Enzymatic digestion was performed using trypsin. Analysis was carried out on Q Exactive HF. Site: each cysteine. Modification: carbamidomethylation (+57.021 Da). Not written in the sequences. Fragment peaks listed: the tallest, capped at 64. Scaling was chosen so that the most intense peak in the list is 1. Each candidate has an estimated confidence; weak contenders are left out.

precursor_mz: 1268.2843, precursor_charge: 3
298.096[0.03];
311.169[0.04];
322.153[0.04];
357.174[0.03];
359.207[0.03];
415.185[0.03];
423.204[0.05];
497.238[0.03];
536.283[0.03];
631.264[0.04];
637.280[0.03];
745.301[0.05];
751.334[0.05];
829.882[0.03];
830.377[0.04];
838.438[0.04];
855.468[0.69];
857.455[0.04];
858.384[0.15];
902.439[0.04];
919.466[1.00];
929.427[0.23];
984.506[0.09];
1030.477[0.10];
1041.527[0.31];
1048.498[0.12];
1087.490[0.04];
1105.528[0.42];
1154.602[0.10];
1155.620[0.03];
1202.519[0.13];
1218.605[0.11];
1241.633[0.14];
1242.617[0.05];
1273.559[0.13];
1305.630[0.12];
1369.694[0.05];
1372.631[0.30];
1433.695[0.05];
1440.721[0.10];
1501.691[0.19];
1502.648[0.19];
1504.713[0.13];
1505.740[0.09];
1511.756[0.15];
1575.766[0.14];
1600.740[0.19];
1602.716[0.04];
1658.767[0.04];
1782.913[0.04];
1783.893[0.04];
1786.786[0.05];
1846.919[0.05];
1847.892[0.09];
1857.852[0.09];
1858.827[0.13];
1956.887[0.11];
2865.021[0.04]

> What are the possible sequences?
HCYGINLATGDAVEVGEAVGTIAAQSIGEPGTQLTM[+15.9949]R
Certainty: near certain, 99%

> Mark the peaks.
298.096: b2; 322.153: y2; 357.174: VGEA internal; 423.204: y3; 536.283: y4; 631.264: b5; 637.280: b12++; 745.301: b6; 751.334: b14++; 855.468: y8-CH4SO; 858.384: b7; 902.439: y8-NH3; 919.466: y8; 929.427: b8; 984.506: y9-CH4SO; 1030.477: b9; 1041.527: y10-CH4SO; 1048.498: y9; 1087.490: b10; 1105.528: y10; 1154.602: y11-CH4SO; 1202.519: b11; 1218.605: y11; 1273.559: b12; 1305.630: y12; 1369.694: y13-CH4SO; 1372.631: b13; 1433.695: y13; 1501.691: b14; 1504.713: y14; 1575.766: y15; 1600.740: b15; 1782.913: y18-CH4SO; 1786.786: b17; 1846.919: y18; 1857.852: b18; 1956.887: b19